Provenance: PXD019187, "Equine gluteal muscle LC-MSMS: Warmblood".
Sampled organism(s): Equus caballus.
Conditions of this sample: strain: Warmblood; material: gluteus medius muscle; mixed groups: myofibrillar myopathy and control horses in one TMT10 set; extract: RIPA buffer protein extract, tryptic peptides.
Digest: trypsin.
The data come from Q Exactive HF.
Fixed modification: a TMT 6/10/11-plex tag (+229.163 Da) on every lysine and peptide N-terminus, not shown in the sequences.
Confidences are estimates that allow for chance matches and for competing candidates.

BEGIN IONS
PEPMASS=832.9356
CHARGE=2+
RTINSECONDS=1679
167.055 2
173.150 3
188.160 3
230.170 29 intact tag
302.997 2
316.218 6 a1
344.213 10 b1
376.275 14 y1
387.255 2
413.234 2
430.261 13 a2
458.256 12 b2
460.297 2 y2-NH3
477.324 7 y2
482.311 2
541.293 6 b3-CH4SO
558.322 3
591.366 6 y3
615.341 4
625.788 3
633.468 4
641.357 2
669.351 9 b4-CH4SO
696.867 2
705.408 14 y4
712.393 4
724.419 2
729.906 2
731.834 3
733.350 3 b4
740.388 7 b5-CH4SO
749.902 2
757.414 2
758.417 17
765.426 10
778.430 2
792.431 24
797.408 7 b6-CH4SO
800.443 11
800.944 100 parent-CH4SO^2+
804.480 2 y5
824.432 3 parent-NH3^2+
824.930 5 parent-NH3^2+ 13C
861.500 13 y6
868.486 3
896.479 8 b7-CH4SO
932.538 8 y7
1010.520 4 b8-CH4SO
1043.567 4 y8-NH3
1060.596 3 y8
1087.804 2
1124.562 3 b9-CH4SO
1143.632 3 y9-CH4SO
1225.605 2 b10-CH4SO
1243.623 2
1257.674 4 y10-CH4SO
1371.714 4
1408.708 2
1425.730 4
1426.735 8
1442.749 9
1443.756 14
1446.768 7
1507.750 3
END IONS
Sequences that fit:
  NNM[Oxidation]QAGVNNTK, probability 0.99
Monoisotopic mass: 1663.8717 Da
Mass error: -9.1 ppm
Cleavages seen: 10 of 10
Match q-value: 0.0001
Protein match: NADH dehydrogenase [ubiquinone] iron-sulfur protein 4, mitochondrial (NDUFS4, A0A9L0RV07)
Taxon: Equus caballus
Precursor neutral mass: 1663.857 Da
Order not shown by the fragments: none